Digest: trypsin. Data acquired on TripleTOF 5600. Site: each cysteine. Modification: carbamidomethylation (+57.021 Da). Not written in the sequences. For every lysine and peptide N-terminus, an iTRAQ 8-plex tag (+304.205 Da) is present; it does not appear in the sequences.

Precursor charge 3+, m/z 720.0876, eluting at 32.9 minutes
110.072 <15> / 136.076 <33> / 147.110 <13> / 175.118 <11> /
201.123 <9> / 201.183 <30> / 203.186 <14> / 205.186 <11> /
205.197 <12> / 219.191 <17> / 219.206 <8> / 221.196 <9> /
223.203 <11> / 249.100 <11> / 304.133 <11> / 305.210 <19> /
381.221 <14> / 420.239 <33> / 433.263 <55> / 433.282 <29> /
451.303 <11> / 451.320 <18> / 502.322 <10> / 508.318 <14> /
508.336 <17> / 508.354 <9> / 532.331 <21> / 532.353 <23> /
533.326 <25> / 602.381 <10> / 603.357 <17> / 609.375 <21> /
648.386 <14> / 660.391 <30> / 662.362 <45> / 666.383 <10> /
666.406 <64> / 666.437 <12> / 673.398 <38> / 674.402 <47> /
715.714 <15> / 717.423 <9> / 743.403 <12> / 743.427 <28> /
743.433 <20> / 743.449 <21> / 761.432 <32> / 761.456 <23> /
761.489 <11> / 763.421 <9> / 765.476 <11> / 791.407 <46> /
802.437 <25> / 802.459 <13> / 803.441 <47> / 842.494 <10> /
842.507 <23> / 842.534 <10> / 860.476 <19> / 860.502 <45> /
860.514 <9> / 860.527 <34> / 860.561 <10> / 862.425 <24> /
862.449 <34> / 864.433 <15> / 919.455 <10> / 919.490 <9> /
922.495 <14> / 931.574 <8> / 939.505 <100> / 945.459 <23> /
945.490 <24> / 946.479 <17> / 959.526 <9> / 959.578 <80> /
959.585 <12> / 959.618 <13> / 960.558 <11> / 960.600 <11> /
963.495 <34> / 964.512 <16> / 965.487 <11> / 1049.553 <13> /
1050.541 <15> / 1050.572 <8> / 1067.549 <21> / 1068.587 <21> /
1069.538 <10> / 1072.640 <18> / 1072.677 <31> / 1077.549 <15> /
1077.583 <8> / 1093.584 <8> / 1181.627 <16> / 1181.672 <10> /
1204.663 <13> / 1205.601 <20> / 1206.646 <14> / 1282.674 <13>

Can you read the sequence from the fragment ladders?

A neutral mass of 2157.241 Da follows from the precursor at m/z 720.0876 with charge 3+.

y series read C-terminus first; origin at water plus a proton (19.018):
y1 451.320: +432.302 = K(+304.21)
y2 508.336: +57.016 = G
y3 609.375: +101.039 = T
y4 666.406: +57.031 = G
y5 765.476: +99.070 = V
Beyond the last y ion, up to the whole peptide (MH+): 1392.77 = an unassigned stretch

b series, read from the N-terminus, starting from a proton (1.007):
b1 433.263: +432.256 = Q with the terminal +304.21
b2 532.331: +99.068 = V
b3 660.391: +128.060 = Q
b4 761.456: +101.065 = T
b5 860.514: +99.058 = V
b6 959.585: +99.071 = V
b7 1072.677: +113.092 = L/I

Between the cleavages of b 1072.677 and y 765.476, by the precursor mass: 321.10 = an unassigned stretch

These steps get as far as QVQTVVL<321.10>VGTGK, leaving the gaps open. L = Leu or Ile.

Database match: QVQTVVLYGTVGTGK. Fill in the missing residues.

Gap 321.10 -> YGT (321.132)
The whole peptide comes to 2157.262 Da, against 2157.241 measured.

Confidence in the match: 0.99
Peak identities:
136.076 Imm-Y
305.210 tag ion
433.263 b_1
451.320 y_1
508.336 y_2
532.331 b_2
609.375 y_3
648.386 y_4-H2O
660.391 b_3
666.406 y_4
743.433 b_4-H2O
761.456 b_4
765.476 y_5
842.507 b_5-H2O
860.514 b_5
959.585 b_6
1068.587 y_8-H2O
1072.677 b_7
1181.672 y_9-H2O